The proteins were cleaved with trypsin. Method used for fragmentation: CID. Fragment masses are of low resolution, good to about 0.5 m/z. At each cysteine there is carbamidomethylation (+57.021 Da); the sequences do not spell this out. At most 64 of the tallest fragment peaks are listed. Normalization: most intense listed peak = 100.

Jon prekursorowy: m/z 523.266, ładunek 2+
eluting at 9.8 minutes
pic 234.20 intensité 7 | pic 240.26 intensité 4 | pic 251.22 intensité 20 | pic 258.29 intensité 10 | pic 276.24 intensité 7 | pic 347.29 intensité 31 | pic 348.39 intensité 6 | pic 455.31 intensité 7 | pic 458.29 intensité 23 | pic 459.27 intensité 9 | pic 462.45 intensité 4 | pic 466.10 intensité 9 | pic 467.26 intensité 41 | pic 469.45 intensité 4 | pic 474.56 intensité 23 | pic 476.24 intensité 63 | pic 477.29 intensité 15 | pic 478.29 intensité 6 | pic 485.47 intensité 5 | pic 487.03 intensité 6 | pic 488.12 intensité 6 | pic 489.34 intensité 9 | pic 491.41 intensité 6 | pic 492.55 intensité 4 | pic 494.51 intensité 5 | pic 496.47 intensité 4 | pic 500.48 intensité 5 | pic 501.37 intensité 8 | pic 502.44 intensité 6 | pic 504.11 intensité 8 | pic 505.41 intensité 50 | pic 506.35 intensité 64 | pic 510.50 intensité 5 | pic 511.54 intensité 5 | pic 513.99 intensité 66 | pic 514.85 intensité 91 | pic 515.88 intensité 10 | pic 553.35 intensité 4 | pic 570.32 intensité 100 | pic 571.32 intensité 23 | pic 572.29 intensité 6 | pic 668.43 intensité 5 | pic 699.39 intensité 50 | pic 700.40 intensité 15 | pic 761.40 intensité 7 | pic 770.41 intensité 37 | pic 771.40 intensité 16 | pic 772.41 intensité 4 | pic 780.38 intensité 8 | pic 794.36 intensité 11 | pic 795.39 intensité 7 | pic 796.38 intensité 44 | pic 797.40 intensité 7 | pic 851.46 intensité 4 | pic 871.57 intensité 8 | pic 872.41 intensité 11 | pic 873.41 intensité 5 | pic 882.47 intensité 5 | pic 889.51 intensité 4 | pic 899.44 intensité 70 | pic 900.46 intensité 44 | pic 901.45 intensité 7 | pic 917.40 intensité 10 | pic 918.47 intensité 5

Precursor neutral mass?
A neutral mass of 1044.517 Da follows from (m/z − 1.00728) × 2.

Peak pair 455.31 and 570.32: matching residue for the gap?
The spacing of 115.01 matches aspartate (D), whose residue mass is 115.03.

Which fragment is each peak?
276.24: y2, 347.29: y3, 455.31: b4, 458.29: y4-H2O, 476.24: y4, 477.29: y4 iso1, 513.99: parent-H2O²⁺, 553.35: b5-NH3, 570.32: b5, 571.32: b5 iso1, 699.39: b6, 700.40: b6 iso1, 761.40: y7, 770.41: b7, 771.40: b7 iso1, 872.41: y8-NH3, 873.41: y8-NH3 iso1, 882.47: b8-NH3, 889.51: y8, 899.44: b8, 900.46: b8 iso1

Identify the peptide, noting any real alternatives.
1. RQGLDEAEK, 0.99

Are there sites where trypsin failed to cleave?
Total missed: 1 (after R1).

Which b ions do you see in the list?
b4, b5, b6, b7 and b8.

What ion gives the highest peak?
The ion b5 accounts for m/z 570.32: the first 5 residues (RQGLD), charge 1+.

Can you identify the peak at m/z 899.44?
Ion: b8. m/z: 899.44. Corresponds to the first 8 residues (RQGLDEAE), charge 1+.